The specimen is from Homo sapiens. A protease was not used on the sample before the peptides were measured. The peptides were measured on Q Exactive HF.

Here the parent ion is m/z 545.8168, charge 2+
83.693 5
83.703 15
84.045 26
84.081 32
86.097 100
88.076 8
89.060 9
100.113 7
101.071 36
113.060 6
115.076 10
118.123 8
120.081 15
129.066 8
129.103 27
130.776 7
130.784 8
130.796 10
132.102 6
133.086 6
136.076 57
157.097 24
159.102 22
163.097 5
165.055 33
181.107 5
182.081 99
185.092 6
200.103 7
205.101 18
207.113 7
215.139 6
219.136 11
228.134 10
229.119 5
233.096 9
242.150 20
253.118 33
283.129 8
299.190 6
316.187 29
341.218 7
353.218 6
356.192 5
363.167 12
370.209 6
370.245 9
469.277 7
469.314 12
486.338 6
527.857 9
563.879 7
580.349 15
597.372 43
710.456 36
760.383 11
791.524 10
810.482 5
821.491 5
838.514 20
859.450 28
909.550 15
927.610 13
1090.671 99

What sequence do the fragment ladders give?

Taking the precursor at m/z 545.8168 with its charge of 2+, we get a neutral mass of 1089.619 Da.

From the N-terminus, the b series, with one proton (1.007) as its origin:
b? 370.245: +369.238 = residues not identified by this step
b? 469.314: +99.069 = V
b? 597.372: +128.058 = Q
b? 710.456: +113.084 = L/I
b? 838.514: +128.058 = Q
b? 909.550: +71.036 = A
Whole peptide (MH+, less water) minus the last b ion: 163.07 = Y

From these steps alone: [gap 369.238]VQLQAY. Any L could be I.

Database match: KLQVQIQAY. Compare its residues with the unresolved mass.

The gap of 369.238 is KLQ, calculated 369.238.
Peptide mass: 1089.618 Da (calculated).

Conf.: confident, 99%
Ion assignments:
mz,ion
182.081,y1
253.118,y2
370.245,b3
469.314,b4
597.372,b5
299.190,b5 2+
710.456,b6
838.514,b7
909.550,b8
363.167,y3-H2O
353.218,b3-NH3
580.349,b5-NH3
821.491,b7-NH3
341.218,int(LQV)
356.192,int(QVQ)
370.209,int(QIQ)
469.277,int(LQVQ)
84.045,immonium Q-NH3
84.081,immonium K-NH3
86.097,immonium L/I
101.071,immonium Q
136.076,immonium Y